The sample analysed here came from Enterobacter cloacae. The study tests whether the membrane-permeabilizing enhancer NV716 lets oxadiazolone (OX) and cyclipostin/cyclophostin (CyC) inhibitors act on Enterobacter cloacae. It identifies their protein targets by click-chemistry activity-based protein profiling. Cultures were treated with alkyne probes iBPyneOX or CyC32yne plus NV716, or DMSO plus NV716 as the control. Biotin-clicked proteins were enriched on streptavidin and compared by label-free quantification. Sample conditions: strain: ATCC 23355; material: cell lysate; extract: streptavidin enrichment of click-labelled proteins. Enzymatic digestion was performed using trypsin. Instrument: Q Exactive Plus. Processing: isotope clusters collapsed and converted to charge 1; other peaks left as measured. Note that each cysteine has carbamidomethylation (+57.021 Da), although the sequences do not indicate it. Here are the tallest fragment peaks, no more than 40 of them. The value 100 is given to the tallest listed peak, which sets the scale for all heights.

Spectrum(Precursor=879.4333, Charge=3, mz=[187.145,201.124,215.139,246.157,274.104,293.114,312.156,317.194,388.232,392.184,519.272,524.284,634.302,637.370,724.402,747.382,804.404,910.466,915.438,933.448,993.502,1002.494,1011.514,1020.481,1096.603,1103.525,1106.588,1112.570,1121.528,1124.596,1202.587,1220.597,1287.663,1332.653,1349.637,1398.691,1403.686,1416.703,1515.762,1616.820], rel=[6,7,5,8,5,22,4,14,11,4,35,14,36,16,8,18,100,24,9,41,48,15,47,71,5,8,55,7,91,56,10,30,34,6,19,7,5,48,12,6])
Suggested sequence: TITHAISGETLYEVTSEGLDMAAAR
Chance of being right: 99%
Runners-up: none found
Formula: C112H182N30O41S; Calculated monoisotopic mass: 2635.2799 Da; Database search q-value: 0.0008; Taxon: Enterobacter cloacae; Precursor neutral mass: 2635.278 Da
Annotation: 804.404 is y8; 1121.528 is y11; 1020.481 is y10; 1124.596 is b11; 1106.588 is b11-H2O; 993.502 is b10-H2O; 1416.703 is b13; 1011.514 is b10; 933.448 is y9; 634.302 is y6; 519.272 is y5; 1287.663 is b12; 1220.597 is y12; 910.466 is b9; 293.114 is internal-YE; 1349.637 is y13; 747.382 is y7; 637.370 is b6; 524.284 is b5; 317.194 is y3; 1515.762 is b14; 388.232 is y4; 1202.587 is y12-H2O; 915.438 is y9-H2O; 1103.525 is y11-H2O; 724.402 is b7; 246.157 is y2; 201.124 is internal-IS; 1398.691 is b13-H2O; 1616.820 is b15; 187.145 is a2; 1096.603 is a11; 274.104 is internal-SGE; 215.139 is b2; 392.184 is internal-YEV